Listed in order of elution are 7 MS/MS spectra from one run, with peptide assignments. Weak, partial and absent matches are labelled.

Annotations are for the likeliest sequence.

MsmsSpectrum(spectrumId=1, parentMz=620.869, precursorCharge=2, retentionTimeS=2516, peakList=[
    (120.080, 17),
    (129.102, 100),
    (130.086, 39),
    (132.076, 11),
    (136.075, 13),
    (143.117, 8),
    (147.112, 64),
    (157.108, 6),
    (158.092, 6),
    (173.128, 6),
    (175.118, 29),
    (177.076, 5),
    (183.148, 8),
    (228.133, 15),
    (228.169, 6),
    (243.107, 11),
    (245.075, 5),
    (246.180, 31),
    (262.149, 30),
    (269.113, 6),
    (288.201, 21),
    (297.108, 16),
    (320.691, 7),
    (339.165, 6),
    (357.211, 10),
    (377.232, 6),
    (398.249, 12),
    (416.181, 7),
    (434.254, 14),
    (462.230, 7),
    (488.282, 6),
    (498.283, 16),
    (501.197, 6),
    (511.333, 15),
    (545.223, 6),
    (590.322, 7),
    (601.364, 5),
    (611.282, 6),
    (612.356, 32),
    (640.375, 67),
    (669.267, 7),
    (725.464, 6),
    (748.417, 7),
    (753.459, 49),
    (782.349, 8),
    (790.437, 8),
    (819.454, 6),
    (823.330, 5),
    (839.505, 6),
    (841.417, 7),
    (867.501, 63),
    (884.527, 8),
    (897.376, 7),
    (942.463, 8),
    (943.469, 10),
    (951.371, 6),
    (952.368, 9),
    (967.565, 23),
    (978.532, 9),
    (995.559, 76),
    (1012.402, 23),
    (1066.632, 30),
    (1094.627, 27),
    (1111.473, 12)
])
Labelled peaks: y1 +K (147.112); y2 +V (246.180); y4 +NQ (488.282); y5 +L (601.364); b3 +RIQ (398.249); b4 +L (511.333); b5 +E (640.375); b5²⁺ (320.691); b6 +L (753.459); b6²⁺ (377.232); b7 +N (867.501); b7²⁺ (434.254); b8 +Q (995.559); b8²⁺ (498.283); b9 +V (1094.627); y1-H2O (129.102); y1-NH3 (130.086); y2-H2O (228.169); y3-NH3 (357.211); b8-NH3 (978.532); a6 (725.464); a7 (839.505); a8 (967.565); a9 (1066.632); parent-NH3²⁺ (612.356); int(LN) (228.133); int(NQ) (243.107)
Candidate sequences:
1. RIQLELNQVK, 0.99
Theoretical neutral mass: 1239.7299 Da | Matched intensity: 67% | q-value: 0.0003 | Specificity: one end was not made by the enzyme

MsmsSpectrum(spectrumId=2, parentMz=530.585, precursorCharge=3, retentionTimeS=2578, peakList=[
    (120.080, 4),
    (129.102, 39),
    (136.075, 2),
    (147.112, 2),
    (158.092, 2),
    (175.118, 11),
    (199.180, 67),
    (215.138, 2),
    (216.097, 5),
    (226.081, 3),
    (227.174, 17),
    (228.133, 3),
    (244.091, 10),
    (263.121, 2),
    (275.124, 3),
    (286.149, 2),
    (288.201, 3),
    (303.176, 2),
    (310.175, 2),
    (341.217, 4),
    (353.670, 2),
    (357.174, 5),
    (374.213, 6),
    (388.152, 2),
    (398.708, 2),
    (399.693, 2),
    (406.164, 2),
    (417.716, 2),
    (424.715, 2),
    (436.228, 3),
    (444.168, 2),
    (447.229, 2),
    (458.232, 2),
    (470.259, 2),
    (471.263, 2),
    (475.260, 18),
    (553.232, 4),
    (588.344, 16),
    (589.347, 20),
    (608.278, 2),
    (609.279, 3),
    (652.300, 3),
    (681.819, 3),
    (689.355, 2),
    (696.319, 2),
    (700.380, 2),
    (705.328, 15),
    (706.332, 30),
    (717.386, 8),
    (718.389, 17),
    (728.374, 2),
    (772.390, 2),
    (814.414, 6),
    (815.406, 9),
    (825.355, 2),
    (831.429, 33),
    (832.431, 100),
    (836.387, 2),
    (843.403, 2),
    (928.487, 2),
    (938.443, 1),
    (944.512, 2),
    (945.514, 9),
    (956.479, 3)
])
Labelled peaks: y1 +K (147.112); y2 +Y (310.175); y5 +QEE (696.319); y6 +E (825.355); y7 +L (938.443); b2 +HH (275.124); b3 +M (406.164); b4 +F (553.232); b5 +V (652.300); y1-H2O (129.102); b3-H2O (388.152); imm(F) (120.080); imm(Y) (136.075)
Candidate sequences:
1. HHMFVLEQEEYK, 0.90
Theoretical neutral mass: 1588.7344 Da | Matched intensity: 12% | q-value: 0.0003 | Specificity: one end was not made by the enzyme

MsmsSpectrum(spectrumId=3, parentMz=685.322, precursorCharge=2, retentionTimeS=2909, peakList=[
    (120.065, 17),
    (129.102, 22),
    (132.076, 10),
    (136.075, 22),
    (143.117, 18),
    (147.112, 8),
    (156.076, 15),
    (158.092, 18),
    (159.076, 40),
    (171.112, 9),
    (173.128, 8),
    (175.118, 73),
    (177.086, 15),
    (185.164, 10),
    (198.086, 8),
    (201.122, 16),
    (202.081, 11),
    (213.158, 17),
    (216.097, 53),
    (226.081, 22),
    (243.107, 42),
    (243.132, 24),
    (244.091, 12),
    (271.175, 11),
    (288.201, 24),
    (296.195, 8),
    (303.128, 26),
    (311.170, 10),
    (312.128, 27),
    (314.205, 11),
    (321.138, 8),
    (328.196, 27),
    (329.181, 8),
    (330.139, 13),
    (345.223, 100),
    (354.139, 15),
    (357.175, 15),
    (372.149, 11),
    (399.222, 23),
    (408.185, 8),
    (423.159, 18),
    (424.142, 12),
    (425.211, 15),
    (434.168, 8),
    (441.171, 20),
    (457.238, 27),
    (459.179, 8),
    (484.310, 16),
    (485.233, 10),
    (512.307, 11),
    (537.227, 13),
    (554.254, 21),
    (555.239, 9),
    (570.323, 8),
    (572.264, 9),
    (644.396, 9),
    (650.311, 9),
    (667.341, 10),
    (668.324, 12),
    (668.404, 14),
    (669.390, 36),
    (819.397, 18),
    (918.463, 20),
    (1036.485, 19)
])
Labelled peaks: y1 +T (120.065); y2 +G (177.086); y4 +SG (321.138); b7 (819.397); b8 +V (918.463); y2-H2O (159.076); y3-H2O (216.097); y4-H2O (303.128); y5-H2O (434.168); imm(Y) (136.075)
Candidate sequences:
1. KDLYANNVMSGGT, 0.90
Theoretical neutral mass: 1368.6344 Da | Matched intensity: 19% | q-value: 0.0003 | Protein: Actin, alpha skeletal muscle (Acta1, P68134) | Specificity: one end was not made by the enzyme

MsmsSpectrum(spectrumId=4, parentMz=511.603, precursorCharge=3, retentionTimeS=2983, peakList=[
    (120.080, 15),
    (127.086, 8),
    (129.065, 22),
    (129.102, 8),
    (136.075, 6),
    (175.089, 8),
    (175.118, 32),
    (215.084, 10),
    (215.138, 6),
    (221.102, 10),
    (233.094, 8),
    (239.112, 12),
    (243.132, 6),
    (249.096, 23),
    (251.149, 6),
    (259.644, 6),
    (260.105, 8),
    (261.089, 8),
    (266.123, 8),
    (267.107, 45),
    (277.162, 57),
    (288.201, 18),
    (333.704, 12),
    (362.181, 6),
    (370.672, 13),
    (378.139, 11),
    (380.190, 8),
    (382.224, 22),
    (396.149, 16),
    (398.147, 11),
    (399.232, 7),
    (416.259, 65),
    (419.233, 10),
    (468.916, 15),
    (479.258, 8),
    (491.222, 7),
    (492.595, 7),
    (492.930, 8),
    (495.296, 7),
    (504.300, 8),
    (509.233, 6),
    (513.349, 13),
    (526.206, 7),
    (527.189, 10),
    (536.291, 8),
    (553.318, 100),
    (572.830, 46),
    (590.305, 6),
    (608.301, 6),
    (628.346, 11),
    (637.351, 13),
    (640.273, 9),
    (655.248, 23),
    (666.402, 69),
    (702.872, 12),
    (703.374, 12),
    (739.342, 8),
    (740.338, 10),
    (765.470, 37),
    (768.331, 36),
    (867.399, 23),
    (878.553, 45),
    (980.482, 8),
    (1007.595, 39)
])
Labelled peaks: y1 +R (175.118); y2 +L (288.201); y3 +Q (416.259); y4 +H (553.318); y4²⁺ (277.162); y5 +L (666.402); y5²⁺ (333.704); y6 +V (765.470); y7 +L (878.553); y8 +E (1007.595); y8²⁺ (504.300); y9²⁺ +H (572.830); y10²⁺ +E (637.351); y11²⁺ +M (702.872); y11³⁺ (468.916); y12³⁺ +A (492.595); b2 +GA (129.065); b3 +M (260.105); b5 +EH (526.206); b6 +E (655.248); b7 +L (768.331); b8 +V (867.399); b9 +L (980.482); y3-NH3 (399.232); y4-NH3 (536.291); y8-H2O²⁺ (495.296); y10-H2O²⁺ (628.346); a7 (740.338); int(EL-CO) (215.138); int(ME-CO) (233.094); int(EH-CO) (239.112); int(EL) (243.132); int(EH-H2O) (249.096); int(LH) (251.149); int(ME) (261.089); int(HQ) (266.123); int(EH) (267.107); int(HEL-H2O) (362.181); int(EHE-H2O) (378.139); int(HEL) (380.190); int(EHE) (396.149); int(MEH) (398.147); int(HELV) (479.258); int(EHEL) (509.233); int(MEHE) (527.189); y12³⁺ M+1 (492.930); y11²⁺ M+1 (703.374)
Candidate sequences:
1. GAMEHELVLHQLR, 0.99
Theoretical neutral mass: 1531.7929 Da | Matched intensity: 85% | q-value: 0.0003 | Specificity: one end was not made by the enzyme

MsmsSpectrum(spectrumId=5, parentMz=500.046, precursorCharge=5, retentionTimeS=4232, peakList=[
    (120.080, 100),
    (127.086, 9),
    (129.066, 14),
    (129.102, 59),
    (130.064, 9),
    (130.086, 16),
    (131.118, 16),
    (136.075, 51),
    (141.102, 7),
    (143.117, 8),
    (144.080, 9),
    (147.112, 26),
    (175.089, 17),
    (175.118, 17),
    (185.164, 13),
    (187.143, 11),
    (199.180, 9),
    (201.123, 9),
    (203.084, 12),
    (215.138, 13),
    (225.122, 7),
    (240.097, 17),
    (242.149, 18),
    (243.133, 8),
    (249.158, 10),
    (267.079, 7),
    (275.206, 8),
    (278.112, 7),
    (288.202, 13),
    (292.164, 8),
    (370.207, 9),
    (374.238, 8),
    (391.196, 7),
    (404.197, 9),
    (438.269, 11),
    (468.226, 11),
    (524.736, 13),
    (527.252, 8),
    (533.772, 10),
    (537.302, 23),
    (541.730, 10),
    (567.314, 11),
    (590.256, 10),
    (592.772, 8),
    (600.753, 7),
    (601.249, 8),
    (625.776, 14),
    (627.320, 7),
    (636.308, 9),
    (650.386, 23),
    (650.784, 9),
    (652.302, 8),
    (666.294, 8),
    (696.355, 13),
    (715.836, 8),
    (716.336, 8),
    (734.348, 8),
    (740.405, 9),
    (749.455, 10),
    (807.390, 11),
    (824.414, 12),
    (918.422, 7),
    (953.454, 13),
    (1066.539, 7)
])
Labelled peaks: y1 +K (147.112); y2 +K (275.206); y3 +Y (438.269); y4 +E (567.314); y5 +E (696.355); y6 +Q (824.414); y7 +E (953.454); y8 +L (1066.539); y8²⁺ (533.772); b2 +LQ (242.149); b3 +Q (370.207); b8²⁺ (527.252); b9²⁺ +M (592.772); b10²⁺ +F (666.294); b11²⁺ +V (715.836); y1-H2O (129.102); y1-NH3 (130.086); y6-NH3 (807.390); y6-NH3²⁺ (404.197); y7-H2O²⁺ (468.226); b2-NH3 (225.122); int(LE-CO) (215.138); int(LE) (243.133); int(YK) (292.164); imm(F) (120.080); imm(Y) (136.075); b11²⁺ M+1 (716.336)
Candidate sequences:
1. LQQFFN(deam)HHMFVLEQEEYKK, 0.85
Theoretical neutral mass: 2495.1944 Da | Matched intensity: 54% | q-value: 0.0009

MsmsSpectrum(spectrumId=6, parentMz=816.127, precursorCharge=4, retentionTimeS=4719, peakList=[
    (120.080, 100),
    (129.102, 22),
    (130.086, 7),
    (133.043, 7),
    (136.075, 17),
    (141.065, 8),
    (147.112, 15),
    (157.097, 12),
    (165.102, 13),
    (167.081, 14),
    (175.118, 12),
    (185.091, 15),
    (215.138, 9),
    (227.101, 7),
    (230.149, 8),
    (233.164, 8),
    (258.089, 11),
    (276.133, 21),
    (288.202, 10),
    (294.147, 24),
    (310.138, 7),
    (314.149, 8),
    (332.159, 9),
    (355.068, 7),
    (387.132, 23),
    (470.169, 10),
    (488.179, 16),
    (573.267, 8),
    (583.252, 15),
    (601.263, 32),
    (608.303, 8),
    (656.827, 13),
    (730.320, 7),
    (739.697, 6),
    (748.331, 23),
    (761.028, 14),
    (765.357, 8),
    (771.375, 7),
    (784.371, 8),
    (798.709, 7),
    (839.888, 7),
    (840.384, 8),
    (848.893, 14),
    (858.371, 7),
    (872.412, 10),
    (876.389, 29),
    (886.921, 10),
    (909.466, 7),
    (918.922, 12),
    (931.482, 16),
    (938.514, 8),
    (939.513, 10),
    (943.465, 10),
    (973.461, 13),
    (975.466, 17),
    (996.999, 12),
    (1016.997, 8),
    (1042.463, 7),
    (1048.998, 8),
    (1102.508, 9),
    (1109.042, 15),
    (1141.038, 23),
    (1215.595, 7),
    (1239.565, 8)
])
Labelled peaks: y1 +K (147.112); b2 +C(cam)P (258.089); b3 +E (387.132); b4 +T (488.179); b5 +L (601.263); b6 +F (748.331); b7 +Q (876.389); y1-H2O (129.102); y1-NH3 (130.086); b4-H2O (470.169); b5-H2O (583.252); b6-H2O (730.320); b7-H2O (858.371); b9-H2O (1042.463); a1 (133.043); a5 (573.267); int(PSF-H2O) (314.149); int(PSF) (332.159); imm(F) (120.080)
Candidate sequences:
1. C(cam)PETLFQPSFLGMESC(cam)GIHETTFNSIMK, 0.40

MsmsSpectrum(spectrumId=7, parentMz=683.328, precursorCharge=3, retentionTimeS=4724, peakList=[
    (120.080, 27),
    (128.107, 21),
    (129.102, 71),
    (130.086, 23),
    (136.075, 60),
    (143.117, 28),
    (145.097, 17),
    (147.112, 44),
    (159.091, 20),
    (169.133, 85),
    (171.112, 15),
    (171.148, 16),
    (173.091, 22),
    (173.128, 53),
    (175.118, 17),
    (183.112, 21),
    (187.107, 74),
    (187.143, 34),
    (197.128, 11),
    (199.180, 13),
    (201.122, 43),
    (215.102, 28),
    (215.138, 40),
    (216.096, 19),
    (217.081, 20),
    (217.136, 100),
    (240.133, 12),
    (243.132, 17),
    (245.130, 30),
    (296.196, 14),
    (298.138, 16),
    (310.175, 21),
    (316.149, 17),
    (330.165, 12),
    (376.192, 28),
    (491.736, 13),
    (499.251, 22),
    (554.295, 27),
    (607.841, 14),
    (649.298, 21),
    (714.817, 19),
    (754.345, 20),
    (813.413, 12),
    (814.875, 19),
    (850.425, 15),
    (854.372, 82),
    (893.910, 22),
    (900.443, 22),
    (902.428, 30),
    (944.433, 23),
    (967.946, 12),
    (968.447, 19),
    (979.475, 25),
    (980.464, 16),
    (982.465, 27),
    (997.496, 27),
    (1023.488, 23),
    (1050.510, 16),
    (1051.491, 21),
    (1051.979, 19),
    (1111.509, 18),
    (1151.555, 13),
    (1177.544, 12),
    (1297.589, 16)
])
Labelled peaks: y1 +K (147.112); y2 +Y (310.175); y4 +PF (554.295); y7 +ATS (813.413); y8 +S (900.443); y9 +P (997.496); y9²⁺ (499.251); y18²⁺ (902.428); y19²⁺ +M (967.946); b2 +IM (245.130); b11 (1051.491); y1-H2O (129.102); y1-NH3 (130.086); y18-NH3²⁺ (893.910); a2 (217.136); a11 (1023.488); imm(F) (120.080); imm(Y) (136.075); y19²⁺ M+1 (968.447)
Candidate sequences:
1. IMAENAAGISAPSATSPFYK plus a sodium ion in place of a proton (+21.982 Da), site not determined, 0.40

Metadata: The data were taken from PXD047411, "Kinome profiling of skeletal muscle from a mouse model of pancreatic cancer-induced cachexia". This one is from Mus musculus. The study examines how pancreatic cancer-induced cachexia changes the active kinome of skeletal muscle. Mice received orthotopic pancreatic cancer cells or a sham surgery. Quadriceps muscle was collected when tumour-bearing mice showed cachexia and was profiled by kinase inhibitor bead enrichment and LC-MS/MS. Conditions of this sample: strain: C57BL/6J; material: quadriceps muscle; extract: multiplexed kinase inhibitor bead enrichment. The digest was prepared with trypsin. Instrument and fragmentation method: Q Exactive HF, HCD.